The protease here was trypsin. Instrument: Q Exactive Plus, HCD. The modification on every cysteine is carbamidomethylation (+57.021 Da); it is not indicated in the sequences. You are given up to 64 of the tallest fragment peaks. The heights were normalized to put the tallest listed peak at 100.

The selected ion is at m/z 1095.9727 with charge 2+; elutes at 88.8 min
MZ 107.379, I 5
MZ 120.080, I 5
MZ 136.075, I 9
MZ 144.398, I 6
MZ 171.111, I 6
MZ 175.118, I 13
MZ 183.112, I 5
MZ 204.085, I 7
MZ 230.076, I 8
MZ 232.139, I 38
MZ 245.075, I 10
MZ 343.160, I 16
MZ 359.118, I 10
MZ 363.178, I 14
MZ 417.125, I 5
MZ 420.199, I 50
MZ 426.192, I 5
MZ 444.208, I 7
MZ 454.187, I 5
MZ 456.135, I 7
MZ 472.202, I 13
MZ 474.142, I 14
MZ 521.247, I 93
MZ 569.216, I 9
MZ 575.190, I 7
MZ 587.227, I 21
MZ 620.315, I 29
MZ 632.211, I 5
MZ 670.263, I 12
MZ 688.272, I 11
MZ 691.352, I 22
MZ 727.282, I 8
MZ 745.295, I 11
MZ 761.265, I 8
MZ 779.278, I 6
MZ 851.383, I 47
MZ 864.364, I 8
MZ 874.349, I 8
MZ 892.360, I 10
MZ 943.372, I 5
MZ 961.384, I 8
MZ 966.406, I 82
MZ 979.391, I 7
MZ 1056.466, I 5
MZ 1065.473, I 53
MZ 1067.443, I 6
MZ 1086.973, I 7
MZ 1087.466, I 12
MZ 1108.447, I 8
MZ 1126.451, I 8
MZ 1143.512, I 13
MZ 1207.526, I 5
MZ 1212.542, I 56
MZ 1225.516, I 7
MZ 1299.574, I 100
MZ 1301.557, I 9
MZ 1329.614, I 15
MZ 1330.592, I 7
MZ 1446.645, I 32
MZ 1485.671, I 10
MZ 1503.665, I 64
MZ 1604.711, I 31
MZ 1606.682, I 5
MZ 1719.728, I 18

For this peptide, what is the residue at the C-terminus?
R, arginine.

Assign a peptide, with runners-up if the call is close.
LGGDEDTGFSFVDCAVTGMGR (99%)

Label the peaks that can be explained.
y1+ 175.118; y2+ 232.139; y3+ 363.178; y4+ 420.199; y5+ 521.247; y6+ 620.315; y7+ 691.352; y8+ 851.383; y9+ 966.406; y10+ 1065.473; y11+ 1212.542; y12+ 1299.574; y13+ 1446.645; y14+ 1503.665; y15+ 1604.711; y16+ 1719.728; b2+ 171.111; b4+ 343.160; b5+ 472.202; b6+ 587.227; b7+ 688.272; b8+ 745.295; b9+ 892.360; b10+ 979.391; b11+ 1126.451; b12+ 1225.516; b5-H2O+ 454.187; b6-H2O+ 569.216; b7-H2O+ 670.263; b8-H2O+ 727.282; b9-H2O+ 874.349; b10-H2O+ 961.384; b11-H2O+ 1108.447; b12-H2O+ 1207.526; a5+ 444.208; a9+ 864.364; prec-H2O++ 1086.973; prec-NH3++ 1087.466; int(GGD) 230.076; int(DE) 245.075; int(GGDE) 359.118; int(GDED) 417.125; F immonium 120.080

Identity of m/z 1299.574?
The signal at m/z 1299.574 corresponds to y12+, namely the last 12 residues (SFVDCAVTGMGR), charge 1+.

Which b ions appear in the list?
b2, b4, b5, b6, b7, b8, b9, b10, b11 and b12.

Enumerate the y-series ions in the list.
y1, y2, y3, y4, y5, y6, y7, y8, y9, y10, y11, y12, y13, y14, y15 and y16.

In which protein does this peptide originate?
pectinesterase (AXG93_2587s1480, A0A176WSB1), residues 278 to 298.